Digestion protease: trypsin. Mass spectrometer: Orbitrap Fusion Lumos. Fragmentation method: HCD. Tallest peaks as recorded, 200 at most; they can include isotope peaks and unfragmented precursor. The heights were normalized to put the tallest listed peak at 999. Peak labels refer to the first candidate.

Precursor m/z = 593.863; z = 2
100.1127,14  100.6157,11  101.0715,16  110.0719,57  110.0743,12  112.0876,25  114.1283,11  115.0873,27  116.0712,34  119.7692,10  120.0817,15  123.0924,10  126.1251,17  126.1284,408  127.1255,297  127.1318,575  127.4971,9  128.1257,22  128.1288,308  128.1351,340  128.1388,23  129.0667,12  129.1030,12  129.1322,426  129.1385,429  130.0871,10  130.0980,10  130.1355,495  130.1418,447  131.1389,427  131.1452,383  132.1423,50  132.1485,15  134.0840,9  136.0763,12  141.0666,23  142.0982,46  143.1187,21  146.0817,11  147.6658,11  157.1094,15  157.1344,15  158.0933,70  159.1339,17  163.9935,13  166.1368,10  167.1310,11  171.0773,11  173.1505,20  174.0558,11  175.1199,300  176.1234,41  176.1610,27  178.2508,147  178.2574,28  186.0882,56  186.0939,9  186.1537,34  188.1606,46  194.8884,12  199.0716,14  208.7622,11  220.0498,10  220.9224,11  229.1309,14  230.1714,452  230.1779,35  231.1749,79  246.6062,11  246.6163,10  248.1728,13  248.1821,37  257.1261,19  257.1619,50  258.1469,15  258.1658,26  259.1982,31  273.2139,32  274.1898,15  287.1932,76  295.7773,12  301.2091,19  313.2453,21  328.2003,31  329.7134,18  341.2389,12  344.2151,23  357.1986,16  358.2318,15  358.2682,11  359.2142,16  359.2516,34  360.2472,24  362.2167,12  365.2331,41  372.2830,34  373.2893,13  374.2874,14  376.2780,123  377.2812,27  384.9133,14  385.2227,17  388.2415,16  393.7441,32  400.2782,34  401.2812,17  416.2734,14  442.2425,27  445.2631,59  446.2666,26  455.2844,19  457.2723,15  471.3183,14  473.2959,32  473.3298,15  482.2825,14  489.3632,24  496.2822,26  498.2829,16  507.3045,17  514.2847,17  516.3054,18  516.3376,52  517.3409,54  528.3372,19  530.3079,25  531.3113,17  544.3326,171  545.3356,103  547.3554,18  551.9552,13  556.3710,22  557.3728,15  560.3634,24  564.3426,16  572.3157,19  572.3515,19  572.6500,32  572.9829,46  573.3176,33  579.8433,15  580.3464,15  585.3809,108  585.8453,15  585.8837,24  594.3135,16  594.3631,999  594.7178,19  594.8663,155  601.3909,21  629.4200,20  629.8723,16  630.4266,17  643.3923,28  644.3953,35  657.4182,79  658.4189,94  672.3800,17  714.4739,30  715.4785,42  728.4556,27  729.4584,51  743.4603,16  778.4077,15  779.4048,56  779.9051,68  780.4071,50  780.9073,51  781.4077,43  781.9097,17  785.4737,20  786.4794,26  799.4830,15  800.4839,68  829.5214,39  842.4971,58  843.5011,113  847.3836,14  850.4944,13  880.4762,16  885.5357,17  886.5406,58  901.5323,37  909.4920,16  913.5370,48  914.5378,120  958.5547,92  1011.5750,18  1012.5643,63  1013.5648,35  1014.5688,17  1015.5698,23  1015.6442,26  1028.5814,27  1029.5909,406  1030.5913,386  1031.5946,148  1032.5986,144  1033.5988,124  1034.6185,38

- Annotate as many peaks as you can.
  m/z 175.1199: y1
m/z 274.1898: y2
m/z 530.3079: y6
m/z 643.3923: y7
m/z 799.4830: y9
m/z 287.1932: b1
m/z 388.2415: b2
m/z 445.2631: b3
m/z 544.3326: b4
m/z 657.4182: b5
m/z 728.4556: b6
m/z 785.4737: b7
m/z 842.4971: b8
m/z 913.5370: b9
m/z 157.1094: y1-H2O
m/z 158.0933: y1-NH3
m/z 257.1619: y2-NH3
m/z 328.2003: y3-NH3
m/z 385.2227: y4-NH3
m/z 442.2425: y5-NH3
m/z 259.1982: a1
m/z 360.2472: a2
m/z 516.3376: a4
m/z 629.4200: a5
m/z 885.5357: a9
m/z 186.0882: internal AGG
m/z 257.1261: internal AGGA
m/z 258.1469: internal TGV
m/z 112.0876: Imm-R-NH3
m/z 230.1714: intact tag
m/z 126.1251: tag reporter
m/z 126.1284: tag reporter
m/z 127.1255: tag reporter
m/z 127.1318: tag reporter
m/z 128.1257: tag reporter
m/z 128.1288: tag reporter
m/z 128.1351: tag reporter
m/z 128.1388: tag reporter
m/z 129.1322: tag reporter
m/z 129.1385: tag reporter
m/z 130.1355: tag reporter
m/z 130.1418: tag reporter
m/z 131.1389: tag reporter
m/z 131.1452: tag reporter
m/z 132.1423: tag reporter isotope
m/z 132.1485: tag reporter isotope
m/z 176.1234: y1 isotope
m/z 231.1749: intact tag isotope
m/z 446.2666: b3 isotope
m/z 531.3113: y6 isotope
m/z 545.3356: b4 isotope

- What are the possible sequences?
  [+229.1629]-GTGVIAGGAVR
How sure: 0.99

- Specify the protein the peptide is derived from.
  Small ribosomal subunit protein uS5 (rpsE, B8G1Y3), residues 102 to 112.